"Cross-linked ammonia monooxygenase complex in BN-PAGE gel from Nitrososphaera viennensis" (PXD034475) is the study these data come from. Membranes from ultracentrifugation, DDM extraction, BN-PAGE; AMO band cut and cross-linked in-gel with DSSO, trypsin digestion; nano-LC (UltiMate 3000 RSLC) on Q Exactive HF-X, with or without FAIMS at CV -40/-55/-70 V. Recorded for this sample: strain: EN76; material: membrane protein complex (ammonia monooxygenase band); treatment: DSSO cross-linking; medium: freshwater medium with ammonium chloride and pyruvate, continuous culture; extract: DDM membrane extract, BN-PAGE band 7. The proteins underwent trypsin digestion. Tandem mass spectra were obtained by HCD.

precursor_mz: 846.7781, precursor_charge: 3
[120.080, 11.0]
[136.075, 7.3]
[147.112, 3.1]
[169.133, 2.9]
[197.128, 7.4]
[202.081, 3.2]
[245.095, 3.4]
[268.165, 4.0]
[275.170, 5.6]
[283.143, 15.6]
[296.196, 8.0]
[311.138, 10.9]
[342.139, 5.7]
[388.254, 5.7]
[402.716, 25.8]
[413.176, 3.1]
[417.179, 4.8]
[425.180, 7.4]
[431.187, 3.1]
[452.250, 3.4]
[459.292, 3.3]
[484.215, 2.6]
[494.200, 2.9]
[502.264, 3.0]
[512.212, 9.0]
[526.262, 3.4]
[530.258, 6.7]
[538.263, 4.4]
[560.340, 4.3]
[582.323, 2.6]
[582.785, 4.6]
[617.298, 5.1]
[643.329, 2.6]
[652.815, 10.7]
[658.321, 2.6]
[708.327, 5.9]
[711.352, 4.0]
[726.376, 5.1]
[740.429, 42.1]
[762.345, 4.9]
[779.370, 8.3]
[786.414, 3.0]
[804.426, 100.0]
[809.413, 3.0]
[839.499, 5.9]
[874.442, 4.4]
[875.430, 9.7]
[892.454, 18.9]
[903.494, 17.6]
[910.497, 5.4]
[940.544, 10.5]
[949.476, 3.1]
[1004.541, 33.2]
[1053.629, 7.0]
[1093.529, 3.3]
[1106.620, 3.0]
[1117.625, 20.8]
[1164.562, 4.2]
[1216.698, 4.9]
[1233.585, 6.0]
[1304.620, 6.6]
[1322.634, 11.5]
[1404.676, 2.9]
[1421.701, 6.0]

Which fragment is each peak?
y1: 147.112
y3: 275.170
y4: 388.254
y5: 459.292
y6: 560.340
y8: 804.426
y8++: 402.716
y9: 903.494
y9++: 452.250
y10: 1004.541
y11: 1117.625
y12: 1216.698
b2: 311.138
b3: 425.180
b4: 512.212
b6: 708.327
b7: 779.370
b8: 892.454
b9: 949.476
b11: 1093.529
b12: 1164.562
b14: 1322.634
b15: 1421.701
y8-CH4SO: 740.429
y8-H2O: 786.414
y9-CH4SO: 839.499
y10-CH4SO: 940.544
y11-CH4SO: 1053.629
b4-H2O: 494.200
b7-NH3: 762.345
b8-H2O: 874.442
b8-NH3: 875.430
b13-H2O: 1233.585
b14-H2O: 1304.620
b15-NH3: 1404.676
a2: 283.143
a4: 484.215
PV-CO internal: 169.133
PV internal: 197.128
NS internal: 202.081
PM(+15.99) internal: 245.095
PVA internal: 268.165
PM(+15.99)TA internal: 417.179
imm F: 120.080
imm Y: 136.075

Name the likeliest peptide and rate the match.
FYNSPVALGSGASAVLTVPM(+15.99)TALGAK 0.99

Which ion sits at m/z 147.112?
For m/z 147.112, the assignment is y1: the last residue (K), charge 1+.